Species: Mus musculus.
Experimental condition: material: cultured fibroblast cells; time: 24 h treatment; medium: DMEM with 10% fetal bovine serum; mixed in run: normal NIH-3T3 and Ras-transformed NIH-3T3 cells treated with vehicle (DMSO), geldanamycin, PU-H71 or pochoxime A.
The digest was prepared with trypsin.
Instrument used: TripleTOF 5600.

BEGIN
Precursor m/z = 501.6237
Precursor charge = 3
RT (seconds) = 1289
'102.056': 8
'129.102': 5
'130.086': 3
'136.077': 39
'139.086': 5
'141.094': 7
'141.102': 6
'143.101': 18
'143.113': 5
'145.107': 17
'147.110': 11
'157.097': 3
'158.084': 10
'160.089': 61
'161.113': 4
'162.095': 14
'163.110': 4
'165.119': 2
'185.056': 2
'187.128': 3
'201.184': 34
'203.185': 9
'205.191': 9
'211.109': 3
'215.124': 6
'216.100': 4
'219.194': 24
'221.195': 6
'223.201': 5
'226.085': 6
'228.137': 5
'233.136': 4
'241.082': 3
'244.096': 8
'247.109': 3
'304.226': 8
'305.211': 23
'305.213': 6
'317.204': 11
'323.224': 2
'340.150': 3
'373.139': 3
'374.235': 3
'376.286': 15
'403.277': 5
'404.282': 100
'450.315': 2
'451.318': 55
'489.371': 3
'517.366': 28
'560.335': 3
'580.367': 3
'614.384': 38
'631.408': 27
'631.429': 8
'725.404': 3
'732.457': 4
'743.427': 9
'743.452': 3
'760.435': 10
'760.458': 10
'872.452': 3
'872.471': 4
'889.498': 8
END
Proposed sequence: [iTRAQ8plex]-VINEEYK[iTRAQ8plex]
ID confidence: 0.99
Modifications: an iTRAQ 8-plex tag on the N-terminus and an iTRAQ 8-plex tag on K7; Formula: C54[13C]14H111N15[15N]2O20; Theoretical neutral mass: 1501.8602 Da; Precursor error: -7.2 ppm; Intensity explained: 48%; Neutral mass: 1501.849 Da
Matched peaks: imm. E (102.056) | imm. Y (136.077) | internal IN (228.137) | cleaved tag (305.213) | internal NEE (373.139) | a1 (376.286) | b1 (404.282) | y1 (451.318) | a2 (489.371) | b2 (517.366) | y2 (614.384) | b3 (631.408) | a4 (732.457) | y3 (743.427) | b4 (760.458) | y4 (872.471) | b5 (889.498)